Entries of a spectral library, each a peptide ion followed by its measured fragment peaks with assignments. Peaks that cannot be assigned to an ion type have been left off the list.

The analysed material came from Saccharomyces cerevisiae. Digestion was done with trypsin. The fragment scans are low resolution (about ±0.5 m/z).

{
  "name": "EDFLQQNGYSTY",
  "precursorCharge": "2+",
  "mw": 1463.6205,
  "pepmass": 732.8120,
  "mz": [633.33, 392.19, 283.17, 761.38, 487.26, 364.19, 533.23, 505.27, 352.19, 605.33, 762.38, 832.39, 932.45, 615.32, 704.32, 590.28, 634.31],
  "intensity": [100, 80, 73, 46, 26, 25, 23, 23, 19, 18, 18, 17, 16, 16, 14, 14, 13],
  "ann": ["b5", "b3", "y2", "b6", "b4-18", "a3", "y4", "b4", "y3-18", "a5", "b6 M+1", "y7", "b8", "b5-18", "y6", "y5", "b5 M+1"]
}
Estimated confidence: high

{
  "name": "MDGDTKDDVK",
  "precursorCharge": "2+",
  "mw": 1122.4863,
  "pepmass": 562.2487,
  "mz": [496.77, 878.36, 992.49, 246.22, 877.46, 439.25, 553.28, 705.41, 993.49, 476.28, 604.37, 458.26, 820.45, 763.33, 687.40, 520.20],
  "intensity": [100, 75, 74, 73, 63, 46, 40, 36, 27, 23, 22, 19, 19, 17, 15, 14],
  "ann": ["y9(2+)", "b8", "y9", "y2", "y8", "y8(2+)", "prec-18(2+)", "y6", "y9 M+1", "y4", "y5", "y4-18", "y7", "b7", "y6-18", "b5"]
}
Estimated confidence: very high

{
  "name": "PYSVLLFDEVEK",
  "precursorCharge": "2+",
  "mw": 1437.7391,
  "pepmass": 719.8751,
  "mz": [879.48, 348.20, 766.39, 233.17, 429.25, 560.35, 447.26, 673.43, 992.57, 589.83, 504.30, 993.57, 619.33, 330.19, 561.33, 419.27, 671.38, 767.39, 375.27, 1178.68],
  "intensity": [100, 97, 95, 72, 69, 46, 40, 40, 36, 29, 28, 27, 21, 20, 20, 19, 18, 18, 17, 17],
  "ann": ["y7", "b3", "y6", "a2", "b4-18", "b5", "b4", "b6", "y8", "y10(2+)", "y4", "y8 M+1", "y5", "b3-18", "b5 M+1", "a4", "y11(2+)", "y6 M+1", "y3", "y10"]
}
Estimated confidence: very high

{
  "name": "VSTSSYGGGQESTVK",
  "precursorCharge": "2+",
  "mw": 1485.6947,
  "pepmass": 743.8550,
  "mz": [862.46, 805.44, 863.47, 1025.52, 694.36, 650.84, 607.31, 444.25, 734.89, 806.44, 563.34, 1199.60, 748.42, 434.30, 664.33, 1026.53, 641.84, 625.32],
  "intensity": [100, 49, 44, 39, 29, 26, 22, 20, 20, 19, 17, 15, 14, 13, 11, 10, 8, 8],
  "ann": ["y9", "y8", "y9 M+1", "y10", "y14(2+)", "y13(2+)", "b6-18", "b5-18", "prec-18(2+)", "y8 M+1", "y5", "y12", "y7", "y4", "b7-18", "y10 M+1", "y13-18(2+)", "b6"]
}
Estimated confidence: very high

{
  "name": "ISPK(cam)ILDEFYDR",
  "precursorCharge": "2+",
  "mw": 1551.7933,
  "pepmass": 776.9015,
  "mz": [676.88, 720.40, 767.94, 729.36, 483.33, 844.38, 596.41, 957.47, 628.36, 600.31, 1070.54, 709.49, 730.37, 824.51, 826.37, 597.42, 845.38],
  "intensity": [100, 23, 14, 12, 8, 8, 8, 7, 7, 5, 4, 4, 3, 3, 3, 2, 2],
  "ann": ["y10(2+)", "y11(2+)", "prec-18(2+)", "y5", "b4", "y6", "b5", "y7", "y9(2+)", "y4", "y8", "b6", "y5 M+1", "b7", "y6-18", "b5 M+1", "y6 M+1"]
}
Estimated confidence: high

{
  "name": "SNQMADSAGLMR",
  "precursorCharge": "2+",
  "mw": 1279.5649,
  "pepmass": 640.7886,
  "mz": [820.43, 749.40, 634.37, 330.18, 951.47, 750.40, 476.31, 531.29, 313.15, 461.22, 532.29, 952.48, 1079.53, 540.30, 306.20, 547.34, 631.82, 635.37, 597.31, 477.31, 821.41, 731.39, 419.28, 802.43],
  "intensity": [100, 67, 47, 40, 37, 20, 20, 18, 17, 15, 14, 12, 10, 10, 9, 9, 8, 8, 8, 8, 6, 6, 5, 5],
  "ann": ["y8", "y7", "y6", "b3", "y9", "y7 M+1", "y4", "y10-18(2+)", "b3-17", "b4", "b5", "y9 M+1", "y10", "y10(2+)", "y2", "y5", "prec-18(2+)", "y6 M+1", "y11(2+)", "y4 M+1", "y8 M+1", "y7-18", "y3", "y8-18"]
}
Estimated confidence: very high